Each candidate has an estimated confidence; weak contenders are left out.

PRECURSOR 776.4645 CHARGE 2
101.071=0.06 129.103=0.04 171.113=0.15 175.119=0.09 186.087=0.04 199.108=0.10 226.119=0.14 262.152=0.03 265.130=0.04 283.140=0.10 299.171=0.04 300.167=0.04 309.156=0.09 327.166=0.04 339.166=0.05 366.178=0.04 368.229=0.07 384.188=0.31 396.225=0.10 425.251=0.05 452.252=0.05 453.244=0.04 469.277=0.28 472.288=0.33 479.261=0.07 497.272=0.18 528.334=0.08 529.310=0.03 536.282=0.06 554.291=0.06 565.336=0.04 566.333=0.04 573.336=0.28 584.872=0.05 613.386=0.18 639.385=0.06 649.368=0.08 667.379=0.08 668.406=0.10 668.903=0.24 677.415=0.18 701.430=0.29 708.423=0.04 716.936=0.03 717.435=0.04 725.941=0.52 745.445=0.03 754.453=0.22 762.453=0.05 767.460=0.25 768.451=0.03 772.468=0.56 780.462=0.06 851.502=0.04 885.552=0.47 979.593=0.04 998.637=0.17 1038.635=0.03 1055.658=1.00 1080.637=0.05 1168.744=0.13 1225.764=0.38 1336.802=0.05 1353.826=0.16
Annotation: y1+ 175.119, y2+ 262.152, y4+ 472.288, y5+ 573.336, y6+ 701.430, y7+ 772.468, y8+ 885.552, y9+ 998.637, y10+ 1055.658, y10++ 528.334, y11+ 1168.744, y11++ 584.872, y12+ 1225.764, y12++ 613.386, y13+ 1353.826, y13++ 677.415, y14++ 725.941, b2+ 199.108, b3+ 327.166, b4+ 384.188, b5+ 497.272, b6+ 554.291, b7+ 667.379, b8+ 780.462, b9+ 851.502, b10+ 979.593, b11+ 1080.637, y7-H2O+ 754.453, y10-NH3+ 1038.635, y13-NH3+ 1336.802, y13-H2O++ 668.406, y13-NH3++ 668.903, y14-H2O++ 716.936, y14-NH3++ 717.435, b3-H2O+ 309.156, b4-H2O+ 366.178, b5-H2O+ 479.261, b6-H2O+ 536.282, b7-H2O+ 649.368, b8-H2O+ 762.453, a2+ 171.113, a3+ 299.171, a5+ 469.277, a7+ 639.385, p-H2O++ 767.460, internal-QG 186.087, internal-PQ 226.119, internal-PQG 283.140, internal-PQGI 396.225, internal-PQGIG 453.244, internal-PQGIGL 566.333, immonium Q 101.071
Matches:
  TPQGIGLLAKTPLSR [almost certain]
Elemental formula: C69H122N20O20; Precursor mass error: +0.0 ppm; Measured neutral mass: 1550.914 Da

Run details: Sample details: run type: standard. For these spectra the fragmentation method was HCD. Source: synthetic peptides.